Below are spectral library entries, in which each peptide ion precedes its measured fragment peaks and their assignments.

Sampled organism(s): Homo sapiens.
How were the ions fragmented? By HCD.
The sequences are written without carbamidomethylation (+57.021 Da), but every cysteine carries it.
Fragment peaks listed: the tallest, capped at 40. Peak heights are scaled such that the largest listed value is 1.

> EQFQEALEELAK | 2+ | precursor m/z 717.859
* 120.081; I=1.00 "Imm-F"
* 129.066; I=0.54
* 129.102; I=0.27 "y1-H2O"
* 130.086; I=0.14 "y1-NH3"
* 147.076; I=0.23
* 147.113; I=0.28 "y1"
* 165.102; I=0.25
* 175.119; I=0.19
* 212.103; I=0.13
* 218.150; I=0.28 "y2"
* 223.072; I=0.14
* 240.098; I=0.89 "b2-H2O"
* 241.082; I=0.26 "b2-NH3"
* 243.135; I=0.13 "int(LE)"
* 258.108; I=0.58 "b2"
* 259.093; I=0.15 "int(EE)"
* 276.134; I=0.44 "int(QF)"
* 329.148; I=0.13 "int(QEA)"
* 331.233; I=0.30 "y3"
* 359.174; I=0.13
* 372.175; I=0.21 "int(LEE)"
* 387.166; I=0.34 "b3-H2O"
* 405.176; I=0.24 "b3"
* 425.208; I=0.14
* 443.219; I=0.22
* 460.283; I=0.30
* 506.776; I=0.12
* 554.256; I=0.14
* 589.331; I=0.28
* 702.421; I=0.25
* 773.393; I=0.14
* 773.465; I=0.45
* 902.428; I=0.17
* 902.518; I=0.34
* 1013.450; I=0.14
* 1013.560; I=0.22
* 1030.478; I=0.13
* 1030.590; I=0.19
* 1177.536; I=0.16
* 1177.673; I=0.20
Confidence in the match: almost certain, 99%

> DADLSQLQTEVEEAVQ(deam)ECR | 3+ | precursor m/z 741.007
* 102.056; I=0.14 "Imm-E"
* 114.446; I=0.13
* 166.757; I=0.15
* 187.072; I=0.23 "b2"
* 225.719; I=0.12
* 229.120; I=0.18 "int(DL)"
* 231.099; I=0.14 "int(TE)"
* 249.605; I=0.13
* 259.093; I=0.14 "int(EE)"
* 302.100; I=0.62 "b3"
* 335.150; I=0.13 "y2"
* 387.187; I=0.16 "int(ADLS)"
* 464.194; I=0.25 "y3"
* 502.218; I=0.15 "b5"
* 593.237; I=1.00 "y4"
* 648.995; I=0.15
* 684.417; I=0.12
* 691.280; I=0.12
* 692.305; I=0.85 "y5"
* 743.362; I=0.32 "b7"
* 745.138; I=0.11
* 763.345; I=0.64 "y6"
* 871.420; I=0.18 "b8"
* 892.388; I=0.50 "y7"
* 1021.429; I=0.61 "y8"
* 1055.919; I=0.12
* 1067.420; I=0.12
* 1081.122; I=0.12
* 1083.498; I=0.13 "b10-H2O"
* 1101.523; I=0.11 "b10"
* 1102.534; I=0.12 "b10 M+1"
* 1120.500; I=0.30 "y9"
* 1195.522; I=0.13
* 1209.504; I=0.14
* 1269.579; I=0.12
* 1298.065; I=0.18
* 1499.883; I=0.12
* 1806.456; I=0.11
* 1816.292; I=0.12
* 1932.187; I=0.11
Confidence in the match: almost certain, 99%

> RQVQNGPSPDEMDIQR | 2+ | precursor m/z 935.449
* 157.106; I=0.06
* 175.116; I=0.30 "y1"
* 175.124; I=0.06
* 240.145; I=0.05
* 268.140; I=0.11 "b2-NH3"
* 285.166; I=0.05 "b2"
* 286.150; I=0.14 "y2-NH3"
* 303.177; I=0.08 "y2"
* 384.234; I=0.07 "b3"
* 399.234; I=0.04 "y3-NH3"
* 416.260; I=0.91 "y3"
* 512.293; I=0.09 "b4"
* 531.287; I=0.04 "y4"
* 588.195; I=0.09 "int(PDEMD)"
* 609.308; I=0.04 "b5-NH3"
* 626.336; I=0.12 "b5"
* 662.327; I=0.16 "y5"
* 683.358; I=0.09 "b6"
* 791.370; I=0.53 "y6"
* 850.417; I=0.07 "b8-NH3"
* 867.441; I=0.17 "b8"
* 917.927; I=0.05
* 918.420; I=0.08
* 920.438; I=0.06
* 926.442; I=0.10 "precursor-H2O++"
* 926.933; I=1.00 "precursor-NH3++"
* 1003.447; I=0.08 "y8"
* 1062.491; I=0.10 "b10-NH3"
* 1079.520; I=0.53 "b10"
* 1187.533; I=0.09 "y10"
* 1208.563; I=0.14 "b11"
* 1244.556; I=0.13 "y11"
* 1339.601; I=0.04 "b12"
* 1358.600; I=0.07 "y12"
* 1437.604; I=0.12 "b13-NH3"
* 1454.630; I=0.61 "b13"
* 1567.714; I=0.05 "b14"
* 1667.784; I=0.05 "a15"
* 1695.773; I=0.09 "b15"
* 1713.782; I=0.07 "y15"
Confidence in the match: almost certain, 99%

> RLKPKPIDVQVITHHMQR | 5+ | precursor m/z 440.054
* 110.071; I=0.27 "Imm-H"
* 129.102; I=0.29
* 147.112; I=0.11
* 175.118; I=0.25 "y1"
* 183.148; I=0.34 "int(PI-CO)"
* 185.164; I=0.18
* 187.107; I=0.11
* 187.143; I=0.09
* 209.103; I=0.14
* 211.143; I=0.10 "int(PI)"
* 226.153; I=0.12 "int(KP)"
* 239.113; I=0.18 "int(TH)"
* 244.164; I=0.13
* 270.191; I=0.09 "b2"
* 286.141; I=0.22 "y4++"
* 303.176; I=0.12 "y2"
* 326.169; I=0.15 "int(PID)"
* 340.561; I=0.09
* 354.669; I=0.43 "y5++"
* 376.195; I=0.10
* 398.285; I=0.17 "b3"
* 403.290; I=0.08
* 405.193; I=0.40 "y6++"
* 417.288; I=0.15 "b7++"
* 434.216; I=0.37 "y3"
* 461.736; I=0.31 "y7++"
* 474.801; I=1.00 "b8++"
* 511.270; I=0.41 "y8++"
* 524.335; I=0.50 "b9++"
* 530.317; I=0.13
* 532.847; I=0.22
* 554.261; I=0.11
* 566.785; I=0.40 "y9-NH3++"
* 571.273; I=0.86 "y4"
* 588.366; I=0.16 "b10++"
* 623.432; I=0.26 "b5"
* 708.332; I=0.27 "y5"
* 738.458; I=0.14
* 809.379; I=0.28 "y6"
* 837.526; I=0.09
Confidence in the match: almost certain, 99%

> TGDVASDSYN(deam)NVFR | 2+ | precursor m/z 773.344
* 131.081; I=0.06 "a2"
* 136.075; I=0.06 "Imm-Y"
* 159.076; I=0.16 "b2"
* 171.113; I=0.03 "int(VA)"
* 173.092; I=0.06
* 175.119; I=0.12 "y1"
* 187.108; I=0.13 "int(DV-CO)"
* 202.118; I=0.10
* 215.102; I=0.04 "int(DV)"
* 244.129; I=0.02
* 256.093; I=0.07 "b3-H2O"
* 272.124; I=0.06 "int(GDV)"
* 274.103; I=1.00 "b3"
* 286.139; I=0.02 "int(DVA)"
* 300.119; I=0.05
* 305.160; I=0.05 "y2-NH3"
* 322.187; I=0.10 "y2"
* 327.166; I=0.02
* 328.151; I=0.02
* 345.142; I=0.09
* 345.176; I=0.19 "a4"
* 373.171; I=0.05 "b4"
* 398.202; I=0.02
* 399.186; I=0.02
* 416.213; I=0.02 "a5"
* 421.254; I=0.04 "y3"
* 426.197; I=0.04 "b5-H2O"
* 444.208; I=0.05 "b5"
* 518.271; I=0.04 "y4-NH3"
* 535.298; I=0.36 "y4"
* 650.327; I=0.07 "y5"
* 813.388; I=0.10 "y6"
* 899.438; I=0.02
* 900.420; I=0.35 "y7"
* 1015.448; I=0.16 "y8"
* 1084.468; I=0.02 "y9-H2O"
* 1102.479; I=0.41 "y9"
* 1155.497; I=0.05 "y10-H2O"
* 1173.516; I=0.36 "y10"
* 1272.571; I=0.04
Confidence in the match: almost certain, 98%